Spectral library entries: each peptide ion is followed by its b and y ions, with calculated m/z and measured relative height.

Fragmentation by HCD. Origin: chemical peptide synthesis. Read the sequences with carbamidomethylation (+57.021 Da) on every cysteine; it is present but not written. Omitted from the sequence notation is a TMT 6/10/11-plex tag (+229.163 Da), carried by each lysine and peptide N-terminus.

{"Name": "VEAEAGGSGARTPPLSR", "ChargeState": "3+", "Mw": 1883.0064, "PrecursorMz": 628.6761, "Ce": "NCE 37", "masses": [175.119, 262.151, 285.174, 329.239, 413.748, 449.267, 458.281, 472.288, 477.778, 521.294, 529.318, 549.804, 569.341, 578.315, 607.820, 613.834, 658.361, 670.388, 678.355, 706.870, 713.873, 729.398, 755.397, 778.395, 786.419, 811.939, 843.441, 855.455, 930.473, 987.494, 1058.532], "heights": [65, 7, 7, 23, 1, 3, 24, 13, 3, 2, 22, 3, 70, 5, 30, 47, 100, 32, 7, 3, 35, 21, 5, 53, 16, 34, 24, 50, 9, 9, 5], "ann": ["y1", "y2", "y5++", "b1", "y7++", "y8++", "b2", "y4", "y9++", "y10++", "b3", "y11++", "y5", "y12++", "b11++", "y13++", "b4", "y6", "y14++", "b13++", "y15++", "b5", "b14++", "y16++", "b6", "b15++", "b7", "b16++", "b8", "b9", "b10"]}

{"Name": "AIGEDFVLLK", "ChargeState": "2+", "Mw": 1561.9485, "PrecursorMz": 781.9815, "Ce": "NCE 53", "masses": [301.207, 376.276, 414.291, 471.313, 489.360, 600.355, 602.444, 715.382, 862.451, 961.519], "heights": [100, 24, 24, 13, 10, 11, 4, 62, 7, 2], "ann": ["b1", "y1", "b2", "b3", "y2", "b4", "y3", "b5", "b6", "b7"]}

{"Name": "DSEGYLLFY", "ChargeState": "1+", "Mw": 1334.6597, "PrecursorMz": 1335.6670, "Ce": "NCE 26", "masses": [345.197, 432.229, 561.272, 618.293, 781.357, 894.441, 991.477, 1007.525, 1154.593], "heights": [5, 3, 13, 8, 39, 73, 1, 100, 61], "ann": ["b1", "b2", "b3", "b4", "b5", "b6", "y8", "b7", "b8"]}

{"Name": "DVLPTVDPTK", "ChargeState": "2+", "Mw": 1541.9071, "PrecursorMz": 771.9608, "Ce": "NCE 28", "masses": [345.197, 376.276, 444.266, 445.263, 477.323, 493.790, 557.350, 574.376, 654.402, 689.403, 755.450, 788.472, 854.518, 889.519, 969.545, 986.572, 1099.656, 1167.646, 1198.724], "heights": [9, 5, 18, 2, 1, 2, 55, 100, 1, 8, 3, 2, 5, 1, 52, 31, 5, 1, 2], "ann": ["b1", "y1", "b2", "y6++", "y2", "y7++", "b3", "y3", "b4", "y4", "b5", "y5", "b6", "y6", "b7", "y7", "y8", "b9", "y9"]}

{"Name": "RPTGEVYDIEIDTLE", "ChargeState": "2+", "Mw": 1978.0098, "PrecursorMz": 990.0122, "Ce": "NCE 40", "masses": [148.060, 261.145, 386.271, 516.787, 574.301, 630.843, 695.364, 751.906, 770.436, 809.420, 869.504, 1032.568, 1147.594, 1260.679, 1389.721], "heights": [4, 4, 8, 5, 100, 10, 18, 1, 7, 6, 3, 1, 20, 1, 3], "ann": ["y1", "y2", "b1", "b7++", "b8++", "b9++", "b10++", "b11++", "b5", "b12++", "b6", "b7", "b8", "b9", "b10"]}

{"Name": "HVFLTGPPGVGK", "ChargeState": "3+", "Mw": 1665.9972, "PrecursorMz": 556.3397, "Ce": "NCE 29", "masses": [307.187, 343.724, 363.729, 367.229, 376.276, 392.250, 414.252, 420.761, 433.297, 442.763, 466.298, 471.285, 491.290, 532.366, 539.816, 568.327, 589.387, 613.366, 617.861, 686.440, 726.450, 783.493, 827.498, 840.514, 884.519, 941.562], "heights": [8, 13, 6, 5, 3, 100, 3, 12, 35, 17, 12, 2, 27, 8, 2, 10, 14, 17, 3, 68, 13, 9, 12, 8, 32, 2], "ann": ["b3++", "y5++", "b4++", "b1", "y1", "y6++", "b5++", "y7++", "y2", "b6++", "b2", "y8++", "b7++", "y3", "b8++", "b9++", "y4", "b3", "b10++", "y5", "b4", "y6", "b5", "y7", "b6", "y8"]}

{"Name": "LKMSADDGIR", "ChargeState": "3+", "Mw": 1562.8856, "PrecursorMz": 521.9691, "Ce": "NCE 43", "masses": [175.119, 288.203, 343.254, 345.224, 350.760, 416.280, 459.796, 460.251, 495.315, 552.828, 575.278, 610.341, 611.327, 638.852, 646.315, 733.348, 864.388], "heights": [60, 4, 11, 100, 8, 9, 10, 32, 10, 27, 2, 34, 10, 21, 2, 6, 4], "ann": ["y1", "y2", "b1", "y3", "b2++", "b3++", "b4++", "y4", "b5++", "b6++", "y5", "b7++", "y9++", "b8++", "y6", "y7", "y8"]}

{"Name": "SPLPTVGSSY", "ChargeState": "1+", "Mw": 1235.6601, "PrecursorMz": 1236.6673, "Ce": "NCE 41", "masses": [182.081, 269.113, 317.202, 413.167, 414.255, 512.235, 527.339, 624.392, 710.336, 725.440, 824.508, 881.529], "heights": [5, 8, 100, 1, 20, 2, 68, 4, 3, 14, 2, 1], "ann": ["y1", "y2", "b1", "y4", "b2", "y5", "b3", "b4", "y7", "b5", "b6", "b7"]}

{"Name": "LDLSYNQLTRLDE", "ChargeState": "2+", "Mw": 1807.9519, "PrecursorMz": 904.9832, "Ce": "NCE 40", "masses": [148.060, 263.087, 343.254, 458.281, 532.273, 571.365, 633.320, 658.397, 717.401, 746.404, 821.461, 831.457, 874.463, 935.504, 988.506, 1063.562, 1151.569, 1176.646, 1238.601, 1351.685, 1466.712], "heights": [4, 4, 44, 100, 13, 26, 9, 47, 11, 7, 22, 11, 6, 27, 7, 21, 7, 6, 7, 32, 11], "ann": ["y1", "y2", "b1", "b2", "y4", "b3", "y5", "b4", "b10++", "y6", "b5", "b12++", "y7", "b6", "y8", "b7", "y9", "b8", "y10", "y11", "y12"]}

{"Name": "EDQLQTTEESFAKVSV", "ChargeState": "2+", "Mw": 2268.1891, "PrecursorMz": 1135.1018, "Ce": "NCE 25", "masses": [359.213, 474.240, 602.298, 661.445, 715.382, 732.482, 843.441, 944.489, 966.582, 983.512, 1033.046, 1076.562, 1095.625, 1174.579, 1224.667, 1303.621, 1325.715, 1426.763, 1554.821, 1667.905, 1795.964], "heights": [9, 42, 7, 10, 20, 8, 18, 10, 15, 47, 100, 33, 12, 10, 5, 13, 8, 11, 10, 5, 13], "ann": ["b1", "b2", "b3", "y4", "b4", "y5", "b5", "b6", "y7", "b13++", "b14++", "b15++", "y8", "b8", "y9", "b9", "y10", "y11", "y12", "y13", "y14"]}

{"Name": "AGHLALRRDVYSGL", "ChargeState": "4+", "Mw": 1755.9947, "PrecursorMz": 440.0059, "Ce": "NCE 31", "masses": [132.102, 189.123, 248.147, 276.155, 301.207, 304.690, 340.208, 358.229, 407.246, 440.268, 494.623, 495.288, 523.633, 542.641, 575.322, 631.864], "heights": [15, 6, 8, 1, 1, 3, 2, 10, 30, 25, 9, 13, 26, 100, 14, 18], "ann": ["y1", "y2", "b3++", "y3", "b1", "b4++", "b5++", "b2", "b9+++", "b10+++", "b11+++", "b3", "b12+++", "b13+++", "y10++", "y11++"]}

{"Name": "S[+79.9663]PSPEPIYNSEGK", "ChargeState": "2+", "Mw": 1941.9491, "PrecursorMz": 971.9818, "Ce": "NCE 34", "masses": [376.276, 397.169, 433.297, 562.340, 568.811, 581.253, 649.372, 681.859, 763.415, 773.901, 807.349, 926.478, 1017.486, 1039.562, 1136.615, 1180.549, 1362.710, 1449.742, 1546.795], "heights": [9, 100, 34, 7, 7, 5, 15, 8, 14, 5, 17, 17, 3, 1, 29, 1, 15, 2, 13], "ann": ["y1", "b1", "y2", "y3", "y8++", "b3", "y4", "y10++", "y5", "y12++", "b5", "y6", "b7", "y7", "y8", "b8", "y10", "y11", "y12"]}